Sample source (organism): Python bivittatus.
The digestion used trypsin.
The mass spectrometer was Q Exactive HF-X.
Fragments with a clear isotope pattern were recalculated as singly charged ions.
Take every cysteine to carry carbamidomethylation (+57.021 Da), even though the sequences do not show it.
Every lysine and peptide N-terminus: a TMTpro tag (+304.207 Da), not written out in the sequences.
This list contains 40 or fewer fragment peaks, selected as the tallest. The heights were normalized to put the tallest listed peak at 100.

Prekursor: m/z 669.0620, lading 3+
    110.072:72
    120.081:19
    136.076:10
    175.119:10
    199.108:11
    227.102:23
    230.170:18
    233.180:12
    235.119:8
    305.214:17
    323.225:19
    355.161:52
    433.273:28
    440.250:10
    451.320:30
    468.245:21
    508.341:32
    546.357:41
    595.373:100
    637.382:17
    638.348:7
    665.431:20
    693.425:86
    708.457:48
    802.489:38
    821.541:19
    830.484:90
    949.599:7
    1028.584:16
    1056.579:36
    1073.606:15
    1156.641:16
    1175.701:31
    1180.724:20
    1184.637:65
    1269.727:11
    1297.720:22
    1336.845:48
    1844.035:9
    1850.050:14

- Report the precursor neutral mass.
  Subtract 1.00728 from the m/z and multiply the result by 3: 2004.164 Da.

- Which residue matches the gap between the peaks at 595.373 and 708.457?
  Observed 113.084, residue mass 113.084, matched to leucine or isoleucine (L/I).

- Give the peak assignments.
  {"y1 +K": 451.320, "y2 +G": 508.341, "y3 +S": 595.373, "y4 +I": 708.457, "y5 +L": 821.541, "y6 +Q": 949.599, "y8 +PE": 1175.701, "b1 +Q": 433.273, "b2 +L": 546.357, "b3 +F": 693.425, "b4 +H": 830.484, "b6 +PE": 1056.579, "b7 +Q": 1184.637, "b8 +L": 1297.720, "a3": 665.431, "a4": 802.489, "a6": 1028.584, "a7": 1156.641, "a8": 1269.727, "internal-PE-CO": 199.108, "internal-PE": 227.102, "internal-HP": 235.119, "internal-PEQ": 355.161, "internal-PEQL": 468.245, "imm H": 110.072, "imm F": 120.081, "intact tag": 305.214}

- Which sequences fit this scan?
  QLFHPEQLISGK
Estimated confidence: 0.99
Other contenders: none found

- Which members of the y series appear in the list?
  y1, y2, y3, y4, y5, y6 and y8.

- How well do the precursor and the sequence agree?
  The mass error is -0.6 ppm, as the calculated m/z is 669.0624.

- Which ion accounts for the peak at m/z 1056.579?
  m/z 1056.579 is due to b6, that is, the first 6 residues (QLFHPE), charge 1+.